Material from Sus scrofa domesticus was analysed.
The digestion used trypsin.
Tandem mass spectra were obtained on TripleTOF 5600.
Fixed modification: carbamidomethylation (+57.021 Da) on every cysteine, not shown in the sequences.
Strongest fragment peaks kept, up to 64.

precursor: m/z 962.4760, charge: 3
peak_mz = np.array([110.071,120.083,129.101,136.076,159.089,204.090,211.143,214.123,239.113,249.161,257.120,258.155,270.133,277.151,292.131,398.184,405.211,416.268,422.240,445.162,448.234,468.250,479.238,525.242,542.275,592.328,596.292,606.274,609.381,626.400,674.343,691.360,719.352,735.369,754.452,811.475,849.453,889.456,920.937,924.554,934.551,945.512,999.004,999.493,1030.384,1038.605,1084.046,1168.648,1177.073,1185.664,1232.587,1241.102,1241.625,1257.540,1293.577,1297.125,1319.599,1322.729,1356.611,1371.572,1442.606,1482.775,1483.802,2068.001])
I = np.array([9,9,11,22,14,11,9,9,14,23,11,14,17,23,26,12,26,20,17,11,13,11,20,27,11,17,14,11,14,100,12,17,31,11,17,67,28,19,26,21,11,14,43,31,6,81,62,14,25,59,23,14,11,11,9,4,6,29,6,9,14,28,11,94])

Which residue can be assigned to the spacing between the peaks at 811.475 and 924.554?
Gap 113.079: leucine or isoleucine (L/I), residue mass 113.084.

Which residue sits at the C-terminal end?
The residue is arginine (R).

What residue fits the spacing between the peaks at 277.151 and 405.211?
It works out to 128.060, which fits glutamine (Q) (residue mass 128.059).

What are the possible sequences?
IYQQWVAGVDQDCHFNLGQPLIQR
P(correct): 99%

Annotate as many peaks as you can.
110.07 [imm. H], 120.08 [imm. F], 136.08 [imm. Y], 211.14 [int PL], 249.16 [a2], 277.15 [b2], 405.21 [b3], 416.27 [y3], 445.16 [int CHF], 609.38 [y5-17], 626.40 [y5], 719.35 [b5], 754.45 [y6], 811.48 [y7], 889.46 [b7], 920.94 [y15^2], 924.55 [y8], 999.00 [y17^2], 1038.61 [y9], 1084.05 [y19^2], 1168.65 [y10-17], 1177.07 [y20^2], 1185.66 [y10], 1232.59 [y21-17^2], 1241.10 [y21^2], 1322.73 [y11], 1482.78 [y12], 2068.00 [y18]